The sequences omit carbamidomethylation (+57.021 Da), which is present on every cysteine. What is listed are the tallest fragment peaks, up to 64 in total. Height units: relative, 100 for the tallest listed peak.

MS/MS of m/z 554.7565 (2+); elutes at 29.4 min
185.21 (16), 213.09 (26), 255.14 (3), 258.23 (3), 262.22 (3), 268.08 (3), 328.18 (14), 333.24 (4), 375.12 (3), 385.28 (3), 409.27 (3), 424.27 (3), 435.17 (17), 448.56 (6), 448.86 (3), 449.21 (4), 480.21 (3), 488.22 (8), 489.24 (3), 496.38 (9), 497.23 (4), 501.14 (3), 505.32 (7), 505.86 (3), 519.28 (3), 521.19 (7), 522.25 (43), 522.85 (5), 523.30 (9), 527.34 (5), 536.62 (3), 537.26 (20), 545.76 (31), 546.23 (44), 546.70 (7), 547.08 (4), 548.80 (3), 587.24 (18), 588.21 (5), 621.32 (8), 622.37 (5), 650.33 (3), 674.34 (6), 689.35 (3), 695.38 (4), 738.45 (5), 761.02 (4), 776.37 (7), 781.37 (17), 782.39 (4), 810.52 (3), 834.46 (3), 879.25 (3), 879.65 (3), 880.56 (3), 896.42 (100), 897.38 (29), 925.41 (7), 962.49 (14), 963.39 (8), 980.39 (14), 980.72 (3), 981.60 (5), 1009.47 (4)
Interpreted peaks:
* 435.17 = y3
* 522.25 = y4
* 621.32 = y5
* 781.37 = y6
* 896.42 = y7
* 1009.47 = y8
* 213.09 = b2
* 328.18 = b3
* 488.22 = b4
* 587.24 = b5
* 674.34 = b6
* 834.46 = b7
* 962.49 = b8
* 258.23 = y2-NH3
* 496.38 = y8-H2O^2
* 185.21 = a2
* 546.23 = prec-H2O^2
* 489.24 = b4 13C
* 588.21 = b5 13C
* 782.39 = y6 13C
* 897.38 = y7 13C
* 963.39 = b8 13C
Proposed peptide: VLDCVSCQK (prob. 99%)
Precursor mass error: -6.1 ppm | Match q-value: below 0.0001 | Protein: Cytochrome b5 heme-binding domain-containing protein (AB1Y20_001337, A0AB34KB47) | Protein's organism: Prymnesium parvum

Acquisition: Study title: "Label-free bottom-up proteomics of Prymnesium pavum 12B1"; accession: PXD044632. Material from Prymnesium parvum was analysed. Lyophilized cells lysed in urea/SDS buffer, sonicated, reduced (DTT), alkylated (IAA), trypsin digested; nanoLC C18 (150 mm) 183-min gradient, Orbitrap Fusion positive mode, data-dependent HCD with ion-trap MS2. Conditions of this sample: strain: 12B1; material: lyophilized cell pellet; extract: tryptic peptides (urea/SDS lysate). Proteins were digested with trypsin. Measured on Orbitrap Fusion (CID). The fragment scans are low resolution (about ±0.5 m/z).